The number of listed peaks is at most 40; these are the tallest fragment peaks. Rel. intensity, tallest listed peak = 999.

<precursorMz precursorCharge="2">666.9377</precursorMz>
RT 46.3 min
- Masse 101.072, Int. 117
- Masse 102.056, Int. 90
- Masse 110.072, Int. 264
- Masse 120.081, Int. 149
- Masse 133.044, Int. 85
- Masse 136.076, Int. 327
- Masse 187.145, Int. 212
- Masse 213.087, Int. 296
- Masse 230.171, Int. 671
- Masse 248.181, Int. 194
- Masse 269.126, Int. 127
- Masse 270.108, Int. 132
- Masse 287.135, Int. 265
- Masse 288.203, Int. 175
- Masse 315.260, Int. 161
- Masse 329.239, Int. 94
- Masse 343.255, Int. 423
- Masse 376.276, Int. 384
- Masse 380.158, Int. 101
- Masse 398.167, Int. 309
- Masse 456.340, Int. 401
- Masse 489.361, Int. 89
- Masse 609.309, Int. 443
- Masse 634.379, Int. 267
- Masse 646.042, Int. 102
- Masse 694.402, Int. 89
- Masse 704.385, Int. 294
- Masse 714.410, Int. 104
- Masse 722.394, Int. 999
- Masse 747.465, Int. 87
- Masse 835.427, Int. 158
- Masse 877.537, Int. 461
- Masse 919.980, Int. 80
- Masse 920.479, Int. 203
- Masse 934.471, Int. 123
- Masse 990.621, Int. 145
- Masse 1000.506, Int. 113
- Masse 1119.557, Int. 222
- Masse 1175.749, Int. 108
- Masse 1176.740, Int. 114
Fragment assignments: 376.276 -> y1 +K(+229.16); 489.361 -> y2 +L; 877.537 -> y5 +PYQ; 990.621 -> y6 +L; 343.255 -> b1 +(+229.16)-I; 456.340 -> b2 +L; 315.260 -> a1; 101.072 -> immonium Q; 136.076 -> immonium Y; 230.171 -> cleaved tag
Candidate peptides: {"(+229.16)-ILPYQLK(+229.16)": "90%"}
PTMs: a TMT 6/10/11-plex tag on the N-terminus and a TMT 6/10/11-plex tag on K7
Matched intensity: 35%
Bond coverage: 4 of 6
Protein match: Protein phosphatase 1 regulatory subunit 21 (Ppp1r21, F1LYZ8)
Location: 356-362
Species: Rattus norvegicus
Stretches of unproven order: P3-Q5

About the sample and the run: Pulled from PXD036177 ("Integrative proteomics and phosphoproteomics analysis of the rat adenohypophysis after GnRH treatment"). This sample is of Rattus norvegicus origin. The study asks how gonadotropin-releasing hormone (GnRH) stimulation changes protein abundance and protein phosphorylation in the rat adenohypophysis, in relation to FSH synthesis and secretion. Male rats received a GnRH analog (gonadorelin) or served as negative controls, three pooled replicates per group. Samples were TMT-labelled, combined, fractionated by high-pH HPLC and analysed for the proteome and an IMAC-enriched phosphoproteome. Sample conditions: material: adenohypophysis; multiplexed conditions: negative control and GnRH (gonadorelin) treated. The sample was digested using trypsin. Acquisition: HCD on Q Exactive HF.